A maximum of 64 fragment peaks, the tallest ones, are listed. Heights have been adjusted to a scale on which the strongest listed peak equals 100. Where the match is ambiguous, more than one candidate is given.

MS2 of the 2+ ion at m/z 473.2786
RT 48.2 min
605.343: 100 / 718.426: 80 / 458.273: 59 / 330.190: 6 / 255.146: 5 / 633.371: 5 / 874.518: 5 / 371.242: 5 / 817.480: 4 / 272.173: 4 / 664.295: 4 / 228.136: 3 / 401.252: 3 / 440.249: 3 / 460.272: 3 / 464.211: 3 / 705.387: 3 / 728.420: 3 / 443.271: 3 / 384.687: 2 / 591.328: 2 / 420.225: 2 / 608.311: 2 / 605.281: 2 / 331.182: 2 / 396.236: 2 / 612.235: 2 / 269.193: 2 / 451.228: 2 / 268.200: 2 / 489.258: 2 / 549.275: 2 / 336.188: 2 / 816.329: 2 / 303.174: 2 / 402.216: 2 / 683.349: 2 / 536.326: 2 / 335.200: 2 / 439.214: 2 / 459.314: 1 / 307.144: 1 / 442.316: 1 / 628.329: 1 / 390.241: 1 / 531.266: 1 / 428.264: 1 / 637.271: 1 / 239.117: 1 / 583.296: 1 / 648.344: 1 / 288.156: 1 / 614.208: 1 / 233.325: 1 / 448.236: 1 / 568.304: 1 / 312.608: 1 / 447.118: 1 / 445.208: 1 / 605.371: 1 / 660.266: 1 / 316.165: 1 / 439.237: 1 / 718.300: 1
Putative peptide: AGVLFSVPR
Estimated probability: 99%
Competing matches: -
Elemental formula: C44H72N12O11; Monoisotopic mass: 944.5444 Da; Intensity explained: 71%; Backbone bonds with an ion: 6 of 8; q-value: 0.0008; Precursor neutral mass: 944.543 Da
Ions assigned: b3 (228.136); y2-NH3 (255.146); y2 (272.173); y5^2+ (303.174); y3 (371.242); y4 (458.273); y5 (605.343); y6 (718.426); y8 (874.518)

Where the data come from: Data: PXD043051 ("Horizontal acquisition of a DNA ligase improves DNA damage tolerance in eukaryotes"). In terms of species, the sample is from Adineta vaga. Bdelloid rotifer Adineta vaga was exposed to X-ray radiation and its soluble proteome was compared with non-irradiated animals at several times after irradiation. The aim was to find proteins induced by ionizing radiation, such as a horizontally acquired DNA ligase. Conditions of this sample: material: whole animal soluble protein extract. Protein cleavage by trypsin. Instrument for these spectra: timsTOF Pro.